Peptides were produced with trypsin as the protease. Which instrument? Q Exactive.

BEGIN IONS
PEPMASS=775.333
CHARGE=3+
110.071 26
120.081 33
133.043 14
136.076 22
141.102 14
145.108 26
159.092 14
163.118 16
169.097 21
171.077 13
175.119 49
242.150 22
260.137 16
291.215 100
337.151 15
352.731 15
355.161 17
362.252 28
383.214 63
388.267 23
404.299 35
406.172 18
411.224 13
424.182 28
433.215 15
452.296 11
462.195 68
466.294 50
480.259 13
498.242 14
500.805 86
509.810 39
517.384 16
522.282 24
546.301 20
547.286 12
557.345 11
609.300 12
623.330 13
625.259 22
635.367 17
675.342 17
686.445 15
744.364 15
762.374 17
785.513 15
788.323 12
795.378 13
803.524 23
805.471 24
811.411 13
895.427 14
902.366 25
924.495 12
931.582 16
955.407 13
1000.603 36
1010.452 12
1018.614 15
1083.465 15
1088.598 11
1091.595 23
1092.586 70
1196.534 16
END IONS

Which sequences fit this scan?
{"[iTRAQ4plex]-SSNLESMSTC[Carbamidomethyl]GAC[Carbamidomethyl]WEAYAR": "firm"}

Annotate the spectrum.
133.043 is imm(C(cam)) | 136.076 is imm(Y) | 145.108 is intact tag | 159.092 is imm(W) | 175.119 is y1 | 433.215 is b3 | 480.259 is y4 | 546.301 is b4 | 609.300 is y5 | 675.342 is b5 | 744.364 is b6-18 | 762.374 is b6 | 795.378 is y6 | 955.407 is y7 | 1083.465 is y9

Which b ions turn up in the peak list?
b3, b4, b5 and b6.

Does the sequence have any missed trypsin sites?
No, none.

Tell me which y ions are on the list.
y1, y4, y5, y6, y7 and y9.

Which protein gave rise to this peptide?
Damage-control phosphatase ARMT1 (Armt1, A6H630), residues 304 to 322.